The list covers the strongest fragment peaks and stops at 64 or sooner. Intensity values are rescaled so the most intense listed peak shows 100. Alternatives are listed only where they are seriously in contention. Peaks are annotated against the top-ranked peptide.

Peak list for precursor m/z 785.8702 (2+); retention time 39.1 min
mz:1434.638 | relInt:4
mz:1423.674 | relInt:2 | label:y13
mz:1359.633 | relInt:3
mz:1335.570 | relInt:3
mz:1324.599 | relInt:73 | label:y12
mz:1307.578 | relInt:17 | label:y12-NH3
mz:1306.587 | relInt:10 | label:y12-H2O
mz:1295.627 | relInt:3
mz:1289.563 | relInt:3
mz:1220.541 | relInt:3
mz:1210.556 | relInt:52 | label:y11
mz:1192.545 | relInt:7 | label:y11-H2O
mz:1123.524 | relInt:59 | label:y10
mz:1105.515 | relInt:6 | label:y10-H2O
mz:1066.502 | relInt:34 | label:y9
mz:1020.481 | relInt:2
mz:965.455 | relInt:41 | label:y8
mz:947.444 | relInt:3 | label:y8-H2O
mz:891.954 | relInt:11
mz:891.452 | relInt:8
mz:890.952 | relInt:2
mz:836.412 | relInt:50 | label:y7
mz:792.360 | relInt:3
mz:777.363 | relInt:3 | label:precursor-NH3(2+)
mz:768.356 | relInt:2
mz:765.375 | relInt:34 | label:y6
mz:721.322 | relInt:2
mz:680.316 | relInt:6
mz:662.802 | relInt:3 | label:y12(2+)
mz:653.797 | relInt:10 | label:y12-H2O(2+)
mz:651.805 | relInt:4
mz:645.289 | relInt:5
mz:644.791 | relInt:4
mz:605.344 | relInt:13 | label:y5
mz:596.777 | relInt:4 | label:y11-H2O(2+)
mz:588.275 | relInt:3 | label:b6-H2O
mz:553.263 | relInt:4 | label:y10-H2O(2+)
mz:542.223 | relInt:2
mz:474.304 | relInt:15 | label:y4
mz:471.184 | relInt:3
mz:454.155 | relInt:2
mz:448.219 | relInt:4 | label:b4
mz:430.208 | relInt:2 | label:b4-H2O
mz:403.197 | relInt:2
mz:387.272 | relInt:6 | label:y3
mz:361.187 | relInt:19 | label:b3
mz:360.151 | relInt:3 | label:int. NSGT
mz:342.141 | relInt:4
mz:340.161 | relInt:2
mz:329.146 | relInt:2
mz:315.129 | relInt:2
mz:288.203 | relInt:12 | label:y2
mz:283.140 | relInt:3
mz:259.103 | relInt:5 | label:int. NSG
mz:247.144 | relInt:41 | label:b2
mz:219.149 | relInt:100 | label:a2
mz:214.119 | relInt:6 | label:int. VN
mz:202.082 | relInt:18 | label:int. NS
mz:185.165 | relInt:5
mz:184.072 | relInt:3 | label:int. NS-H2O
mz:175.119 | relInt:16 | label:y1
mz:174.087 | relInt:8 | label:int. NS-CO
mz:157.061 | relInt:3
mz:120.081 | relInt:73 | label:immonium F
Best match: FVNSGTEAC[Carbamidomethyl]MSVLR [99%]
Mods: carbamidomethylation on C9
Elemental formula: C65H107N19O22S2
Precursor mass error: -1.3 ppm
Backbone bonds with an ion: 13 of 13
Protein: Glutamate-1-semialdehyde 2,1-aminomutase (hemL, Q55665)
Residues: 119-132
Organism: Synechocystis sp.
Observed mass: 1569.726 Da
Stretches of unproven order: none

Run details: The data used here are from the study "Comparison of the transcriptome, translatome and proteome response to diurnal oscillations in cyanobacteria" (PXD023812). Origin (species): Synechocystis sp. PCC 6803 substr. GT-I. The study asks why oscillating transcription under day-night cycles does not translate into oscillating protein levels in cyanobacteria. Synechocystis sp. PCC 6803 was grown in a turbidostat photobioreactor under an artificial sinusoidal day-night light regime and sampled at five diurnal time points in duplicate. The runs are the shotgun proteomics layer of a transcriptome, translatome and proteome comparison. Sample conditions: strain: PCC 6803 substrain GT-I; material: cells; medium: BG-11; setting: turbidostat photobioreactor, artificial day-night light regime, 7% CO2. Enzyme used for proteolysis: trypsin. Fragmentation by HCD; spectra measured on Q Exactive HF.